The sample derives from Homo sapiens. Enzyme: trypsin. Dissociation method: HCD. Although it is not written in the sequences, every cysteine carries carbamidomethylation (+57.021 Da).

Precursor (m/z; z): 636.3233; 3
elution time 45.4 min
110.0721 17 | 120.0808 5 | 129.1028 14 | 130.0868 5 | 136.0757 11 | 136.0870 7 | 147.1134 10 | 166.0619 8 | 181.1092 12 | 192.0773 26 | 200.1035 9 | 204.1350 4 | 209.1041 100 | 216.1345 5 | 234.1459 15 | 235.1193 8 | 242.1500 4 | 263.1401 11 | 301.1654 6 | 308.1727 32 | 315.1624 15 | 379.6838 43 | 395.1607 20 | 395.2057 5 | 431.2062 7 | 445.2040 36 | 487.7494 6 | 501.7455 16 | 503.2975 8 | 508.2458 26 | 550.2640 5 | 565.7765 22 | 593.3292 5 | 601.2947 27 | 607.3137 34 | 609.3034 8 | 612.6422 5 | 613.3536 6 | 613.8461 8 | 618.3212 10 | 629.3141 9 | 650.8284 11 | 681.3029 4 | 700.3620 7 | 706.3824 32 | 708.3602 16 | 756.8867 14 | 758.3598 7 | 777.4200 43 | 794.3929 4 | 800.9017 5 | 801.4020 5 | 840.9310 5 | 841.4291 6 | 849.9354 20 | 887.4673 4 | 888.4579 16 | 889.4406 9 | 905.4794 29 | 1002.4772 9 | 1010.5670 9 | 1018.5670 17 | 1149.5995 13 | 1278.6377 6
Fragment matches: y1 (147.1134), y2 (234.1459), y8 (905.4794), y9 (1018.5670), y10 (1149.5995), y11 (1278.6377), y12²⁺ (708.3602), y13²⁺ (756.8867), y15²⁺ (849.9354), y16³⁺ (612.6422), b2 (209.1041), b3 (308.1727), b4 (395.2057), b6 (629.3141), b6²⁺ (315.1624), b7 (758.3598), b7²⁺ (379.6838), b8²⁺ (445.2040), b9 (1002.4772), b9²⁺ (501.7455), y1-H2O (129.1028), y1-NH3 (130.0868), y2-H2O (216.1345), y8-H2O (887.4673), y8-NH3 (888.4579), y15-H2O²⁺ (840.9310), y15-NH3²⁺ (841.4291), a2 (181.1092), internal-PH (235.1193), immonium H (110.0721)
Proposed peptides:
1) AHVSPHEMLQ[+0.9840]AVVLCSK: almost certain, 99%
Modifications: deamidation on Q10
Formula: C82H135N23O25S2
Precursor mass error: +2.1 ppm
Explained intensity: 55%
Cleavages seen: 11 of 16
Precursor neutral mass: 1905.948 Da
Stretches of unproven order: Q10-C15